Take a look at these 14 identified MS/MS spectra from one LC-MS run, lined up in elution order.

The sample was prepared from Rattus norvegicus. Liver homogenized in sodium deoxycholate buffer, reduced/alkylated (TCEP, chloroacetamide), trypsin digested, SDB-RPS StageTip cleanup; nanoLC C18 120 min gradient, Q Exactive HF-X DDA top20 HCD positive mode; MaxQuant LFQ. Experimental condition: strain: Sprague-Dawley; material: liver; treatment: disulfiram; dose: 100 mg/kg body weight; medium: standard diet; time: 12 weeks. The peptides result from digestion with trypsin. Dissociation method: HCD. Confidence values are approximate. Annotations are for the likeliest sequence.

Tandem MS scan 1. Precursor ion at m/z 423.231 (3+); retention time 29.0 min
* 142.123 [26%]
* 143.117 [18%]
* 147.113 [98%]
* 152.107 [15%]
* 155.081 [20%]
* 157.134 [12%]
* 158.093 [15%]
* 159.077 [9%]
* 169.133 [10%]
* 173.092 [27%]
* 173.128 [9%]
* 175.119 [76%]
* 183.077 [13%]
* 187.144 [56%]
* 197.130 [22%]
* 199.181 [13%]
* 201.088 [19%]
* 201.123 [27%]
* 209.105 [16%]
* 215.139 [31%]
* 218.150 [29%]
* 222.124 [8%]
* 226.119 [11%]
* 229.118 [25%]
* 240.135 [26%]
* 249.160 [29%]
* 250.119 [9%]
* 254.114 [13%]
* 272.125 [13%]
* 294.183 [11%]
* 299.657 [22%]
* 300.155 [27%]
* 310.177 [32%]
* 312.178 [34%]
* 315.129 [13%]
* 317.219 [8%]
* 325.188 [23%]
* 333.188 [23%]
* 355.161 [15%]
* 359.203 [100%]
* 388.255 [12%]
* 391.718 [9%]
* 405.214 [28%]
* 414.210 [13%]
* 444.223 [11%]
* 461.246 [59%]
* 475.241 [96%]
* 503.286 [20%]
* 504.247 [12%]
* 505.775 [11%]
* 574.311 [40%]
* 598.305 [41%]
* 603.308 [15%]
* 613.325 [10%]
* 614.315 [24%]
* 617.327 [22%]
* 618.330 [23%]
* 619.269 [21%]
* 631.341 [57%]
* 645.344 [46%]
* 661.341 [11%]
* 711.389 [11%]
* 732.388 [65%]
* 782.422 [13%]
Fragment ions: 158.093 -> y1-NH3, 175.119 -> y1, 222.124 -> y4-H2O++, 240.135 -> b2-H2O, 299.657 -> y5++, 300.155 -> int(DLA), 333.188 -> y3, 355.161 -> b3-H2O, 391.718 -> y7++, 444.223 -> y4-NH3, 461.246 -> y4, 505.775 -> y9++, 598.305 -> y5, 711.389 -> y6, 782.422 -> y7
Proposed peptides:
* EKDLALHQTGR, high
Elemental formula: C53H90N18O18
Bond coverage: 7 of 10
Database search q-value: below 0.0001
Precursor neutral mass: 1266.671 Da
Looks chimeric with: LTQDAVAK, charge 2, m/z 423.24; its peaks: 147.113 -> y1, 215.139 -> b2, 218.150 -> y2, 317.219 -> y3, 388.255 -> y4, 503.286 -> y5, 631.341 -> y6, 732.388 -> y7

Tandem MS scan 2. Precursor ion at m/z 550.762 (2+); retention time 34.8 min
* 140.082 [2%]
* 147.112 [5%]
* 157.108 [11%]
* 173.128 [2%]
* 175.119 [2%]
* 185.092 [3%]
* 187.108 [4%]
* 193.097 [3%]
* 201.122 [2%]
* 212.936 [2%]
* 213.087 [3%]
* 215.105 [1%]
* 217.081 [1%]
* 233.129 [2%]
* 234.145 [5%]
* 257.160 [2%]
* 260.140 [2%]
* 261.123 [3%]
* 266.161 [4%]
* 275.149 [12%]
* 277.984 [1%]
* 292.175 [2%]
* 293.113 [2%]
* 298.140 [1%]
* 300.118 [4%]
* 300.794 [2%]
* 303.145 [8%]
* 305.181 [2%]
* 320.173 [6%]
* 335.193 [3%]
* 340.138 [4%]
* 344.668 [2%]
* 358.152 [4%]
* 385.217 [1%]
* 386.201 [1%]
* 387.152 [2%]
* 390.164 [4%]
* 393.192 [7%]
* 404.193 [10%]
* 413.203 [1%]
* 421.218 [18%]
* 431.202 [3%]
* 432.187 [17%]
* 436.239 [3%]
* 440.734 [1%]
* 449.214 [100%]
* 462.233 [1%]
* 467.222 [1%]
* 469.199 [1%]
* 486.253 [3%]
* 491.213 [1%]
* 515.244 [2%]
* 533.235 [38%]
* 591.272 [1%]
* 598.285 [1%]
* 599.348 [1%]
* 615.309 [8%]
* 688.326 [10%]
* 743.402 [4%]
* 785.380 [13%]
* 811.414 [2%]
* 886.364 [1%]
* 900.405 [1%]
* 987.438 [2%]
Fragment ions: 157.108 -> y1-H2O, 173.128 -> a2, 175.119 -> y1, 201.122 -> b2, 298.140 -> b3-H2O, 344.668 -> y6++, 393.192 -> y7++, 413.203 -> b4, 462.233 -> y4, 591.272 -> y5, 688.326 -> y6, 785.380 -> y7, 900.405 -> y8, 987.438 -> y9
Proposed peptides:
* LSDPPEETGR, fairly high
Elemental formula: C45H73N13O19
Bond coverage: 7 of 9
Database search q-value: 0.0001
Precursor neutral mass: 1099.509 Da

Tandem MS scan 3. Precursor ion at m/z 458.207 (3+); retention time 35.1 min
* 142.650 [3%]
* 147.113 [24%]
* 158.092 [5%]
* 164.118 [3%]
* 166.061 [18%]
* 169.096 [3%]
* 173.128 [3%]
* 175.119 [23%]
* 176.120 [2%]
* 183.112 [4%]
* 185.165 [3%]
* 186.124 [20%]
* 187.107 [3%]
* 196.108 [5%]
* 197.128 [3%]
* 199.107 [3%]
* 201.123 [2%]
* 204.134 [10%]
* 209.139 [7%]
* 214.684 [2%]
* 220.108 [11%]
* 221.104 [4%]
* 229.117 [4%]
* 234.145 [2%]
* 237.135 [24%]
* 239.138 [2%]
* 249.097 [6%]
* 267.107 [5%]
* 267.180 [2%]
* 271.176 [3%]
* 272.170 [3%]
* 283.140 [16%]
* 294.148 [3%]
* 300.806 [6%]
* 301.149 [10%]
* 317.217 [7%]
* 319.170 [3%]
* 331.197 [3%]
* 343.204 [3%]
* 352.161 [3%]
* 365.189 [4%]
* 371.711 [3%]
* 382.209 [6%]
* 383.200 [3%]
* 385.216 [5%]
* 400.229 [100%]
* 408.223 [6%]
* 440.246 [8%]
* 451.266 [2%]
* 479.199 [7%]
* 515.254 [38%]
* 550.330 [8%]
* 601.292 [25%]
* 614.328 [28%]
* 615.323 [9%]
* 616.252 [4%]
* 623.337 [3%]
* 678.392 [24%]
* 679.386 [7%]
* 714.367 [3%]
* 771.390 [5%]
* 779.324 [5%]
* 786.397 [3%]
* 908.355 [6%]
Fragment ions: 158.092 -> y1-NH3, 175.119 -> y1, 201.123 -> a2, 229.117 -> b2, 319.170 -> y3, 479.199 -> y4, 616.252 -> y5, 779.324 -> y6, 908.355 -> y7
Proposed peptides:
* LDVHEYHC(+57.02)GSR, fairly high
Elemental formula: C57H85N19O19S
Bond coverage: 7 of 10
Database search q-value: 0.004
Precursor neutral mass: 1371.599 Da
Looks chimeric with: VHQVLYR, charge 2, m/z 457.76; its peaks: 237.135 -> b2, 365.189 -> b3, 451.266 -> y3, 550.330 -> y4, 678.392 -> y5

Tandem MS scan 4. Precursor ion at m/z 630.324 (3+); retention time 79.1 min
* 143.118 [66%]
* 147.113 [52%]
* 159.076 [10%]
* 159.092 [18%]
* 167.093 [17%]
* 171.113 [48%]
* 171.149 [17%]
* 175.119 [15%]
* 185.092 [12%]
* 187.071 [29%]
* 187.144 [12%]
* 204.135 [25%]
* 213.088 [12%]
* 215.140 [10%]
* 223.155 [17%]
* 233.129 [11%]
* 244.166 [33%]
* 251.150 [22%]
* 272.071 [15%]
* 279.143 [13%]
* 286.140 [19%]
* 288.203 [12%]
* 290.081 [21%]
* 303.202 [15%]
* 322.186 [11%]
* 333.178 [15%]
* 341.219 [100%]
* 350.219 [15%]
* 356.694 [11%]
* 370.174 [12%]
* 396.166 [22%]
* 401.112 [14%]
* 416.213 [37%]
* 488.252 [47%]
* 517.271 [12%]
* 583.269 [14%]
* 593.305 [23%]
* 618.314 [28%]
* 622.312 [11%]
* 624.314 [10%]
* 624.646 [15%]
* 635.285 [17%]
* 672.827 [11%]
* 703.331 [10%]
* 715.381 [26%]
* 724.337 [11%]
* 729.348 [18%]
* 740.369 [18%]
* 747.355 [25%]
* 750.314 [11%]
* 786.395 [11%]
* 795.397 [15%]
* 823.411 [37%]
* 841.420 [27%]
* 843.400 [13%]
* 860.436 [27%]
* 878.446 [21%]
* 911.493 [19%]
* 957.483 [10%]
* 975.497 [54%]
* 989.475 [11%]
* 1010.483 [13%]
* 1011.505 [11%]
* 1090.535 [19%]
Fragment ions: 147.113 -> y1, 204.135 -> y2, 279.143 -> b4++, 622.312 -> b10++, 624.314 -> parent-H2O+++, 624.646 -> parent-NH3+++, 672.827 -> b11++, 786.395 -> b13++
Proposed peptides:
* ERRDEIAIMETINNGK, fairly high
Elemental formula: C77H133N25O28S
Bond coverage: 6 of 15
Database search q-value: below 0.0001
Precursor neutral mass: 1887.950 Da
Looks chimeric with: GLDPYNM(+15.99)LPPK, charge 2, m/z 630.82; its peaks: 171.113 -> b2, 244.166 -> y2, 286.140 -> b3, 341.219 -> y3, 715.381 -> y6, 878.446 -> y7, 975.497 -> y8

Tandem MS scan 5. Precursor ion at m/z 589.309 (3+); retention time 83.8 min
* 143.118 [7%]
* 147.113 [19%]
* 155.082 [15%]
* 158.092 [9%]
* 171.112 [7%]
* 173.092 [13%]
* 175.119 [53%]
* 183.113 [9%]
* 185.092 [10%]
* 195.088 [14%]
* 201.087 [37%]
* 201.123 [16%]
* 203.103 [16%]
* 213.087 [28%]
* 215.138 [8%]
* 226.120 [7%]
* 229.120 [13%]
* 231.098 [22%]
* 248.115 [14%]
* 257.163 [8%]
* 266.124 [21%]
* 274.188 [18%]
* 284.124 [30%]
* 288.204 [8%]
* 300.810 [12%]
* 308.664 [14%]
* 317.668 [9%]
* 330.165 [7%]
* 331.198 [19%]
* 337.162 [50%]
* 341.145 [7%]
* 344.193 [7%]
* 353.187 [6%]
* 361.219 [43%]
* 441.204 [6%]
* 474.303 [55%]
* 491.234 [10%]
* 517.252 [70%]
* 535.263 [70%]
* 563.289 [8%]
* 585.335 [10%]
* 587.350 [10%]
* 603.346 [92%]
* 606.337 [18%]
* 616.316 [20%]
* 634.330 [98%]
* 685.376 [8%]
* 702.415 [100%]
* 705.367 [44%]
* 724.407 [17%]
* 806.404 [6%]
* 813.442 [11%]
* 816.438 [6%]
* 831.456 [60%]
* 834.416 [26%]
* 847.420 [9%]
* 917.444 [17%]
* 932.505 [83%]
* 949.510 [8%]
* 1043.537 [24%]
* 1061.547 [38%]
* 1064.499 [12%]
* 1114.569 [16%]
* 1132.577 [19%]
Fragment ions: 143.118 -> int(VA-CO), 158.092 -> y1-NH3, 171.112 -> int(VA), 173.092 -> int(AE-CO), 175.119 -> y1, 183.113 -> int(TV-H2O), 195.088 -> b2, 201.087 -> int(AE), 201.123 -> int(TV), 203.103 -> int(ET-CO), 213.087 -> int(ET-H2O), 229.120 -> int(EV), 231.098 -> int(ET), 248.115 -> b3-H2O, 257.163 -> y2-NH3, 266.124 -> b3, 274.188 -> y2, 308.664 -> b7-H2O++, 317.668 -> b7++, 330.165 -> int(TEV), 337.162 -> b4, 344.193 -> y3-NH3, 353.187 -> b8++, 361.219 -> y3, 474.303 -> y4, 517.252 -> b6-H2O, 535.263 -> b6, 585.335 -> y5-H2O, 603.346 -> y5, 606.337 -> a7, 616.316 -> b7-H2O, 634.330 -> b7, 702.415 -> y6, 705.367 -> b8, 813.442 -> y7-H2O, 831.456 -> y7, 834.416 -> b9, 917.444 -> b10-H2O, 932.505 -> y8, 1043.537 -> y9-H2O, 1061.547 -> y9, 1064.499 -> b11, 1114.569 -> y10-H2O, 1132.577 -> y10
Proposed peptides:
* HGAAPTVAETEVELSVR, high
Elemental formula: C75H124N22O27
Bond coverage: 14 of 16
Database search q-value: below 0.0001
Precursor neutral mass: 1764.905 Da

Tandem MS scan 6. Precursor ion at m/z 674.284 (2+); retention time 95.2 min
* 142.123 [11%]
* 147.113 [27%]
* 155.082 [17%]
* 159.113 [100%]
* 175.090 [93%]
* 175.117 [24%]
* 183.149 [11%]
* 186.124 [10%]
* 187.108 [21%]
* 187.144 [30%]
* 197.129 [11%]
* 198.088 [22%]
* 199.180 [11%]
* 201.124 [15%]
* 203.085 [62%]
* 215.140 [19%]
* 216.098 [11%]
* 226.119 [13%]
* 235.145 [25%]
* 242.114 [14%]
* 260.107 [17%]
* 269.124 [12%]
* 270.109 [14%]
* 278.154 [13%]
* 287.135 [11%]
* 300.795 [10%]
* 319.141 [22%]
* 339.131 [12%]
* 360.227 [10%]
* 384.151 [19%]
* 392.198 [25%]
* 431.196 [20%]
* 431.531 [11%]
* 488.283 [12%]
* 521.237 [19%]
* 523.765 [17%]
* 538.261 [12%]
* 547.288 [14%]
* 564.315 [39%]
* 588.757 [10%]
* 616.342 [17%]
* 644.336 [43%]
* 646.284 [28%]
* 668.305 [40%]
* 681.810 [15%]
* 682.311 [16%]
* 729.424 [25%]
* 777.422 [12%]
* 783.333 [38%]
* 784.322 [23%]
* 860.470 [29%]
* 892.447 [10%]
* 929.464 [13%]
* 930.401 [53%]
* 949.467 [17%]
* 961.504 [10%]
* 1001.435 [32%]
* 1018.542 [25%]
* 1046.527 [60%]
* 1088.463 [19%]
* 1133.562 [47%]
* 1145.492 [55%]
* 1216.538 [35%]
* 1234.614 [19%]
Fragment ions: 147.113 -> y1, 175.090 -> a2, 198.088 -> int(AGS-H2O), 203.085 -> b2, 216.098 -> int(AGS), 260.107 -> b3, 278.154 -> y2, 287.135 -> int(AGSA), 392.198 -> y3, 521.237 -> y4, 668.305 -> y5, 783.333 -> y6, 930.401 -> y7, 1001.435 -> y8, 1088.463 -> y9, 1145.492 -> y10, 1216.538 -> y11
Proposed peptides:
* MAGSAFDFENMK, fairly high
Elemental formula: C58H86N14O19S2
Bond coverage: 11 of 11
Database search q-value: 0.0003
Precursor neutral mass: 1346.553 Da

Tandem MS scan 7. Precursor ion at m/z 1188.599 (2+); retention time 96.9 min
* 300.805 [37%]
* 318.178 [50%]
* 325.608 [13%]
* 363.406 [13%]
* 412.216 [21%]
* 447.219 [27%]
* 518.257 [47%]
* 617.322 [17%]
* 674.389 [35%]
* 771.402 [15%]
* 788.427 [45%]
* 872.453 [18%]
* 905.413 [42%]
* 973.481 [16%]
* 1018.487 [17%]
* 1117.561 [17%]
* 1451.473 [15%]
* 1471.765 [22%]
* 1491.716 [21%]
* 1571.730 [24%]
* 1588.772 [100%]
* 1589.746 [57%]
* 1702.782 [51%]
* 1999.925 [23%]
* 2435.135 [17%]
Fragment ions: 318.178 -> y3, 412.216 -> int(PTVN), 447.219 -> y4, 518.257 -> y5, 617.322 -> y6, 674.389 -> b6, 771.402 -> b7-NH3, 788.427 -> b7, 905.413 -> y8, 1018.487 -> y9, 1117.561 -> y10, 1471.765 -> b14, 1491.716 -> y14, 1571.730 -> y15-NH3, 1588.772 -> y15, 1702.782 -> y16
Proposed peptides:
* KTFPTVNPSTGEVIC(+57.02)QVAEGNK, fairly high
Elemental formula: C102H166N28O35S
Bond coverage: 10 of 21
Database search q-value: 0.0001
Precursor neutral mass: 2375.183 Da

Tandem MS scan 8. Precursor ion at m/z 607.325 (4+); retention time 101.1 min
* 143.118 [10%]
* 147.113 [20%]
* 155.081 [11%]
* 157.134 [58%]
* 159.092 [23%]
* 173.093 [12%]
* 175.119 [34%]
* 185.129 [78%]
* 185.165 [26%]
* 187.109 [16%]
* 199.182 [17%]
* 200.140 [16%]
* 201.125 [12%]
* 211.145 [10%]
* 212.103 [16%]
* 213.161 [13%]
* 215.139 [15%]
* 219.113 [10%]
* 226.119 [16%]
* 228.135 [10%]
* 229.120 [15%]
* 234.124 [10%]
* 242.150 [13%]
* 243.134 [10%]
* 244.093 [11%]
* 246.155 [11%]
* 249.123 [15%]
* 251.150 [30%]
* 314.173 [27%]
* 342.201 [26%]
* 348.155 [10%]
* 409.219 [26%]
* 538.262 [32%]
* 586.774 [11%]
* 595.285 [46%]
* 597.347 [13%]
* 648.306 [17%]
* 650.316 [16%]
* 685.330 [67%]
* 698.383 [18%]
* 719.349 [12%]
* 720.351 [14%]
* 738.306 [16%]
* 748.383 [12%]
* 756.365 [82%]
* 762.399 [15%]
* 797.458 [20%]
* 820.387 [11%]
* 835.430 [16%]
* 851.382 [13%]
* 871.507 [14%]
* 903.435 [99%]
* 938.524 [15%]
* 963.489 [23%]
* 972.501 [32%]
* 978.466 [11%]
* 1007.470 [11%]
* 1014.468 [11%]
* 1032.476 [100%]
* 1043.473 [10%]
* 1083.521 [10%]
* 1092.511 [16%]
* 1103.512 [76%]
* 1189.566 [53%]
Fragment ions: 147.113 -> y1, 185.165 -> a2, 213.161 -> b2, 586.774 -> y11-NH3++, 595.285 -> y11++, 698.383 -> b8, 762.399 -> y7, 797.458 -> b9, 978.466 -> y9, 1092.511 -> y10, 1189.566 -> y11
Proposed peptides:
* LVGQGATAVLLDVPNSEGETEAKK, fairly high
Elemental formula: C104H176N28O38
Bond coverage: 8 of 23
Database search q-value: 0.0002
Precursor neutral mass: 2425.271 Da

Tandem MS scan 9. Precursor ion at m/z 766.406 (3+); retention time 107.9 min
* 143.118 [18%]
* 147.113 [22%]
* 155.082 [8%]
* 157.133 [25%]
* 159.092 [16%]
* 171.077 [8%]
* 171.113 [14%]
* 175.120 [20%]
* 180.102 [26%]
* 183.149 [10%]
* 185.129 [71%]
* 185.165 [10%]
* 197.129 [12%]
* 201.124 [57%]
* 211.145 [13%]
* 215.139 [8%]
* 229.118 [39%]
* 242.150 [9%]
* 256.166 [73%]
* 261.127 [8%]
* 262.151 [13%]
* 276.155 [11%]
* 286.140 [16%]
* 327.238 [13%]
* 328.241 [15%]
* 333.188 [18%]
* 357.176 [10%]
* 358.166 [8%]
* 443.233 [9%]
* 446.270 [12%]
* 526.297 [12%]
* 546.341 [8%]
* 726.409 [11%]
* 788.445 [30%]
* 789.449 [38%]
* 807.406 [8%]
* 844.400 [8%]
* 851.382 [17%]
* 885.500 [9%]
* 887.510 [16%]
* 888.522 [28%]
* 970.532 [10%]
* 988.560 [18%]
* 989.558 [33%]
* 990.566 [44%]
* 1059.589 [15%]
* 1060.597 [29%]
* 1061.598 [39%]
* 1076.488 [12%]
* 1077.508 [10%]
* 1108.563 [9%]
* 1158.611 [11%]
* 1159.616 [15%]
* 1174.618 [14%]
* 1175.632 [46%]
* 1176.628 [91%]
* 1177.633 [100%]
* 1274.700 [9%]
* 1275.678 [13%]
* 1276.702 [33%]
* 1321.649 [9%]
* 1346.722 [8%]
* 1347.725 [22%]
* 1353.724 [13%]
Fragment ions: 147.113 -> y1, 159.092 -> immonium W, 201.124 -> a2, 229.118 -> b2, 276.155 -> y2, 358.166 -> b3, 526.297 -> y4, 546.341 -> y10-H2O++, 726.409 -> y6, 970.532 -> y17++, 1353.724 -> y12
Proposed peptides:
* VEESSWLIEDGKVVTVHLEK, fairly high
Elemental formula: C103H165N25O34
Bond coverage: 7 of 19
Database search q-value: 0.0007
Precursor neutral mass: 2296.196 Da

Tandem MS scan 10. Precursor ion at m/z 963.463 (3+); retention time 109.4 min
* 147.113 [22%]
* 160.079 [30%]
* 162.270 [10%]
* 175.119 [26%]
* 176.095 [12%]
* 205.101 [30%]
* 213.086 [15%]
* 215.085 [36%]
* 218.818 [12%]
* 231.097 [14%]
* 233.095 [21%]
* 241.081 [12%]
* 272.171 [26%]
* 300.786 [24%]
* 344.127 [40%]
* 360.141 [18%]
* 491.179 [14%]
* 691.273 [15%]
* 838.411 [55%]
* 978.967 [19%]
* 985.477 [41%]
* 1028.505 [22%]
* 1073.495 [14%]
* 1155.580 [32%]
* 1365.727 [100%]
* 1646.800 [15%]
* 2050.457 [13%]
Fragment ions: 175.119 -> y1, 205.101 -> a2, 213.086 -> int(TE-H2O), 215.085 -> b2-H2O, 231.097 -> int(TE), 233.095 -> b2, 272.171 -> y2, 344.127 -> b3-H2O, 360.141 -> int(TEE), 491.179 -> b4, 838.411 -> y8, 978.967 -> y18++, 985.477 -> y9, 1028.505 -> y19++, 1155.580 -> y11, 1365.727 -> y13
Proposed peptides:
* MTEEQTLVM(+15.99)YSGHPLGLFPSSSHAPR, fairly high
Elemental formula: C126H194N34O40S2
Bond coverage: 10 of 25
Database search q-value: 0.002
Precursor neutral mass: 2887.367 Da

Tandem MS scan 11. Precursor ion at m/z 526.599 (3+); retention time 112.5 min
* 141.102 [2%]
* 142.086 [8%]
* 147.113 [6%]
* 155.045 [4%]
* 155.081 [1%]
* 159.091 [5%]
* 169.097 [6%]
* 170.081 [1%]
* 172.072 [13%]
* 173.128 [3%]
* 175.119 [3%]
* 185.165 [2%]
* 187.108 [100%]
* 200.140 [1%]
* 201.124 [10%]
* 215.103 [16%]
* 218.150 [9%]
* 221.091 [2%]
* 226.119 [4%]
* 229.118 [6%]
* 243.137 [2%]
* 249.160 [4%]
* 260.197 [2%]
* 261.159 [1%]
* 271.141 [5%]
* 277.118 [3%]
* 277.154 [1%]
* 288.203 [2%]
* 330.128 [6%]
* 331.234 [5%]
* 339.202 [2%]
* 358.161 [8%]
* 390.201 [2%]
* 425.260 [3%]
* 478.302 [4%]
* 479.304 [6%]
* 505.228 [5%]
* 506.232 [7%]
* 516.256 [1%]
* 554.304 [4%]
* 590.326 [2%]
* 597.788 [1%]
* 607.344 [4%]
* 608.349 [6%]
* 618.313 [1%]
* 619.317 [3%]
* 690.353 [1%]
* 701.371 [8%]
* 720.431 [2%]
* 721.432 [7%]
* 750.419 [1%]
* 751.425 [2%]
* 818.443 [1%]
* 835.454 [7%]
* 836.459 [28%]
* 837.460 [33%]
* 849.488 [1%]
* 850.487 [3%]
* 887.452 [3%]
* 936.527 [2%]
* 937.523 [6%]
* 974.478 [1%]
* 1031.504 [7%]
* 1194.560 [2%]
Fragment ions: 155.045 -> b2-NH3, 159.091 -> immonium W, 172.072 -> b2, 175.119 -> y1, 271.141 -> b3, 288.203 -> y2, 425.260 -> y3, 516.256 -> y8++, 554.304 -> y4, 597.788 -> y9++, 701.371 -> y5, 887.452 -> y6, 974.478 -> y7, 1031.504 -> y8, 1194.560 -> y9
Proposed peptides:
* GNVLYGSWFEHIR, fairly high
Elemental formula: C74H104N20O19
Bond coverage: 11 of 12
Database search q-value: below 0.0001
Precursor neutral mass: 1576.775 Da

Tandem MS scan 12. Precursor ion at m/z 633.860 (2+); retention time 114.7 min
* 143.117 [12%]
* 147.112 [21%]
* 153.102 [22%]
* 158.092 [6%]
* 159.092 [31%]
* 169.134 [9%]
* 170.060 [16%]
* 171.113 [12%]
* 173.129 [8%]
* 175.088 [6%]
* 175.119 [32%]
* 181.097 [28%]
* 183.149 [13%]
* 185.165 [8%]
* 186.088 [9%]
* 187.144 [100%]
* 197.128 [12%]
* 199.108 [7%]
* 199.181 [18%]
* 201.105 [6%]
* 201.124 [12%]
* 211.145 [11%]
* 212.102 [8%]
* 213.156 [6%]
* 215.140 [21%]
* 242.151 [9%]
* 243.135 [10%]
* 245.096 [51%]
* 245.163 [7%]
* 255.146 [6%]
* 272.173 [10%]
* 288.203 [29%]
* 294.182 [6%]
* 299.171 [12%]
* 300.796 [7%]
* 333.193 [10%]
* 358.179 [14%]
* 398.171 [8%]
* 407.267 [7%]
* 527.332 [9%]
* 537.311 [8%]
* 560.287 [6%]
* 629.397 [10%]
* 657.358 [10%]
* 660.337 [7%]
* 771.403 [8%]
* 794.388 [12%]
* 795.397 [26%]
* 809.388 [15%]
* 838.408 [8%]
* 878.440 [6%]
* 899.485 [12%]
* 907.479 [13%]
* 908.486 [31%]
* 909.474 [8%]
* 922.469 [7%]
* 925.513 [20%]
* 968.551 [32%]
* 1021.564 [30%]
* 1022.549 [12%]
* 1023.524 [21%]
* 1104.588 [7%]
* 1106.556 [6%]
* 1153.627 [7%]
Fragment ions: 143.117 -> a2, 147.112 -> y1, 153.102 -> b2-H2O, 171.113 -> b2, 299.171 -> b3, 407.267 -> y3, 657.358 -> y5, 968.551 -> y8, 1153.627 -> y10
Proposed peptides:
* IGQPTISYFLK, fairly high
Elemental formula: C61H95N13O16
Bond coverage: 6 of 10
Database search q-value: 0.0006
Precursor neutral mass: 1265.705 Da

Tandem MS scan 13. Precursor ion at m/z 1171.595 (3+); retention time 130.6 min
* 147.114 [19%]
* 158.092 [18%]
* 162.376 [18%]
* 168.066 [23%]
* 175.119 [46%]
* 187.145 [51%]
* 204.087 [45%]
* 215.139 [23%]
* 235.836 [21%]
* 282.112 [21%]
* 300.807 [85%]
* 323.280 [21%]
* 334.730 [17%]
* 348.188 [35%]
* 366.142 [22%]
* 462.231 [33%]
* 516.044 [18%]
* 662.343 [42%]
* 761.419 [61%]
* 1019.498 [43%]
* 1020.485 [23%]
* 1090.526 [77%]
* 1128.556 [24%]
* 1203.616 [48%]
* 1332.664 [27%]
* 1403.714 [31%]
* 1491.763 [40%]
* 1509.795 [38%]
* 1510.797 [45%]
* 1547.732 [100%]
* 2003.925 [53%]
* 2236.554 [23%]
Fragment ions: 147.114 -> y1, 187.145 -> a2, 215.139 -> b2, 348.188 -> y4, 462.231 -> y5, 662.343 -> y7, 761.419 -> y8, 1019.498 -> y10, 1090.526 -> y11, 1203.616 -> y12, 1332.664 -> y13, 1403.714 -> y14, 1509.795 -> b14, 1510.797 -> b14 iso1, 1547.732 -> y16, 2003.925 -> y20
Proposed peptides:
* TIGTKPVAHIDQFTPDMLGSAELAEEVSLNGSGK, fairly high
Elemental formula: C152H246N40O53S
Bond coverage: 13 of 33
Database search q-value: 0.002
Precursor neutral mass: 3511.763 Da

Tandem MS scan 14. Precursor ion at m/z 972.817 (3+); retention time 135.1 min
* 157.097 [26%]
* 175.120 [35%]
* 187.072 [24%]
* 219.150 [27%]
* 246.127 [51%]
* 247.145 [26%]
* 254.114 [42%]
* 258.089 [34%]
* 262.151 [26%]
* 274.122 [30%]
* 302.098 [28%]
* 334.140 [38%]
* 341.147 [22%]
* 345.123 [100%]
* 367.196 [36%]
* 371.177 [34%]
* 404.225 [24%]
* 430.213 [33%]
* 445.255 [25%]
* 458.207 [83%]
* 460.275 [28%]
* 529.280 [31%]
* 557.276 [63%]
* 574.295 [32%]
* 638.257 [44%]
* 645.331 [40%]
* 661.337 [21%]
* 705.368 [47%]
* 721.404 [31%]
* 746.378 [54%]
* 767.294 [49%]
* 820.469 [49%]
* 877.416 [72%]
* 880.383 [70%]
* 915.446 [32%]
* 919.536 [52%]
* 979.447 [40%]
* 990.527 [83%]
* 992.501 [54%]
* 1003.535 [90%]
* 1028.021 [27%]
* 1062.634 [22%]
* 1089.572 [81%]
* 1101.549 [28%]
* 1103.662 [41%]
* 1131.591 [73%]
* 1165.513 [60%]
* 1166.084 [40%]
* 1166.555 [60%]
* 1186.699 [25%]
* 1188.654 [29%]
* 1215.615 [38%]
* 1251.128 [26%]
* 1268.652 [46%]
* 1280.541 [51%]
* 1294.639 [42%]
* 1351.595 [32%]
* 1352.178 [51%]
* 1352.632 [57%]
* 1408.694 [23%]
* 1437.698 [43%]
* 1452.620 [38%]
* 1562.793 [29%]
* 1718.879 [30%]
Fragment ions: 175.120 -> y1, 262.151 -> y2, 302.098 -> int(DGE), 460.275 -> b9++, 638.257 -> y5, 721.404 -> b7, 767.294 -> y6, 820.469 -> b8, 880.383 -> y7, 919.536 -> b9, 979.447 -> y8, 1103.662 -> b11, 1131.591 -> b22-NH3++, 1165.513 -> y10, 1186.699 -> b12-H2O, 1280.541 -> y11, 1351.595 -> y12, 1452.620 -> y13
Proposed peptides:
* HGILATQVVALTLM(+15.99)TADGEVLEC(+57.02)SESR, high
Elemental formula: C122H206N34O44S2
Bond coverage: 14 of 26
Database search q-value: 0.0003
Precursor neutral mass: 2915.429 Da